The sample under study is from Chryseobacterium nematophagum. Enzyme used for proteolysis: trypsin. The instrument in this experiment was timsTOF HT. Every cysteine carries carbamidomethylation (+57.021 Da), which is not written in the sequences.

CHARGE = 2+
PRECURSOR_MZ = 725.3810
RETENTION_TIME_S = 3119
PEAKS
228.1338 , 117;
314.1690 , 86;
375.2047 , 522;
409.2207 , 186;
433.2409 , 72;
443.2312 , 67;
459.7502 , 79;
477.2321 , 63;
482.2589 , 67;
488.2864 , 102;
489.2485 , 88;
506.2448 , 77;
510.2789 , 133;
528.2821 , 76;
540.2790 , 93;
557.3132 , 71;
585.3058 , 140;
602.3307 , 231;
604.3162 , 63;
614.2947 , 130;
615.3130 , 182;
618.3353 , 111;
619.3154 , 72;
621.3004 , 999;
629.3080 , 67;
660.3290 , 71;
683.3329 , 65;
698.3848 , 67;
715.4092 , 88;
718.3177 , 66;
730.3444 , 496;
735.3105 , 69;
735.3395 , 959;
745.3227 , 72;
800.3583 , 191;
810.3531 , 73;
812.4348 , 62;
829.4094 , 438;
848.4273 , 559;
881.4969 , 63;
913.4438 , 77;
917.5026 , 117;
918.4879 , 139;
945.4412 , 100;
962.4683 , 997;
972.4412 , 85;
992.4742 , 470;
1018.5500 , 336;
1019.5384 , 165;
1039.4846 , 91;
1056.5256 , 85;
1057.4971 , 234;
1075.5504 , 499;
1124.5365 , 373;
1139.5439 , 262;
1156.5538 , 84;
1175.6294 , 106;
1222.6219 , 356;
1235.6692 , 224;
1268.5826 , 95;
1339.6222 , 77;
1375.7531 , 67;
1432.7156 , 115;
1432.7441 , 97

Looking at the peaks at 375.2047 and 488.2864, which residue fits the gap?
Observed difference: 113.0817. Matching residue: leucine or isoleucine (L/I). Residue mass: 113.0841.

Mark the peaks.
409.2207 is y3 +FSR, 621.3004 is y5 +PD, 735.3395 is y6 +N, 848.4273 is y7 +L, 962.4683 is y8 +N, 1075.5504 is y9 +L, 1222.6219 is y10 +F, 228.1338 is b2 +IN, 375.2047 is b3 +F, 488.2864 is b4 +L, 602.3307 is b5 +N, 715.4092 is b6 +L, 718.3177 is y6-NH3, 945.4412 is y8-NH3, 660.3290 is y11-NH3(2+), 585.3058 is b5-NH3, 698.3848 is b6-NH3, 812.4348 is b7-NH3, 489.2485 is int. NFLN

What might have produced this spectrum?
INFLNLNPDFSR (very strong, 99%)